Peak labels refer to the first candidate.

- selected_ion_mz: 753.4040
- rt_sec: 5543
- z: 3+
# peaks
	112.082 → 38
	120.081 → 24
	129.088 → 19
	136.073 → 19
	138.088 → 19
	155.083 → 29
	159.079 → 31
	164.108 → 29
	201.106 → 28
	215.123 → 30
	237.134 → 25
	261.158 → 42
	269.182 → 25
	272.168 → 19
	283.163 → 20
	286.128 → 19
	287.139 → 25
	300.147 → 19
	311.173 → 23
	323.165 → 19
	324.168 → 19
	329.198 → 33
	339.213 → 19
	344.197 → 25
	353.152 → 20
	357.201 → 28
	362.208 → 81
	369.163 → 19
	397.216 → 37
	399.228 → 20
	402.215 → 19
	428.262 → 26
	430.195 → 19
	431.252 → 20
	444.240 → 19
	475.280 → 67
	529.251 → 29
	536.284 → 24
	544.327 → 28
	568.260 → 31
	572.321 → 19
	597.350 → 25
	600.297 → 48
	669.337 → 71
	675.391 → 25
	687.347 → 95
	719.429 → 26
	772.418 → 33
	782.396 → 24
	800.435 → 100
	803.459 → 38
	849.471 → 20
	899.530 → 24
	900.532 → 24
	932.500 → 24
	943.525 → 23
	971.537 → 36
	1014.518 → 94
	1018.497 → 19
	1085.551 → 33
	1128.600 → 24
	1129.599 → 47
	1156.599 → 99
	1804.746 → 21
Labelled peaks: y3 +GGK at 261.158, y4 +T at 362.208, y5 +L at 475.280, y7 +TV at 675.391, y9 +GA at 803.459, y10 +E at 932.500, b7 at 687.347, b8 +L at 800.435, b10 +VD at 1014.518, b11 +A at 1085.551, b12 +A at 1156.599, y4-H2O at 344.197, y7-H2O²⁺ at 329.198, b7-H2O at 669.337, a12 at 1128.600, p²⁺ at 1129.599
What it could be:
#1 ARDSVASLVDAAVAEGATVLTGGK (confidence 0.90)
Calculated monoisotopic mass: 2257.1914 Da | Precursor error: -0.5 ppm | Share of listed intensity explained: 43% | Cleavages seen: 11 of 23 | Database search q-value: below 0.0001 | Observed mass: 2257.190 Da | Stretches of unproven order: A1-S7, V9-D10, V13-A14, G16-A17, T18-V19, G22-K24

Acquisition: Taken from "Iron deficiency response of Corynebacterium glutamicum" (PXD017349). Species of origin: Corynebacterium glutamicum ATCC 13032. Experimental condition: strain: ATCC 13032; genotype: wild type; material: cells; medium: glucose minimal medium; time: late exponential phase; treatment: regular iron; dose: 36 µM iron. Cleavage enzyme: trypsin. The spectra were recorded on TripleTOF 6600.